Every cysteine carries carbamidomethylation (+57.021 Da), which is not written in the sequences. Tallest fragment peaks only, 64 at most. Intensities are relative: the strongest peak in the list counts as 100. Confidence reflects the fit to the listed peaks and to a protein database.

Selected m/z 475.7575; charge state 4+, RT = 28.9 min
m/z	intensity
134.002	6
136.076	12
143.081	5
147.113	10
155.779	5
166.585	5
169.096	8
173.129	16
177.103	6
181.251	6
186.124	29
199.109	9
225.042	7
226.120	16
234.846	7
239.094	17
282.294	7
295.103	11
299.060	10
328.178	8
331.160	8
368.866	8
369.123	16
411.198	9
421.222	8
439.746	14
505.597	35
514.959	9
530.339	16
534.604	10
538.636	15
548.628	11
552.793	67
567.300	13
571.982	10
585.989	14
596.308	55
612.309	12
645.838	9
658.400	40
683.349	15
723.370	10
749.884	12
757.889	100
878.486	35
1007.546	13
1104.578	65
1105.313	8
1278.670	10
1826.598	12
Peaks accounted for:
ion	m/z
imm. Y	136.076
y1	147.113
int AP	169.096
a2	173.129
int GK	186.124
int PQ	226.120
y9^3+	368.866
int PQNA	411.198
y7^2+	439.746
y13^3+	505.597
y4	530.339
y9^2+	552.793
y15^3+	567.300
y16^3+	596.308
y5	658.400
y13^2+	757.889
y7	878.486
y9	1104.578
Best candidate: LSGKPQNAPEGYQNRLK
P(correct): 0.99
Mods: none
Theoretical neutral mass: 1898.9963 Da
Precursor error: +2.4 ppm
Cleavages seen: 8 of 16
Protein: Cell division cycle protein 20 homolog (CDC20, Q12834)
Residues the ladder does not order: G3-K4, P5-A8, P9-E10, G11-Y12, N14-L16

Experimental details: Organism: Homo sapiens. Sample conditions: strain: U2OS; extract: His10-SUMO-2 conjugate purification (denaturing). For digestion, trypsin was used. Which fragmentation method? HCD.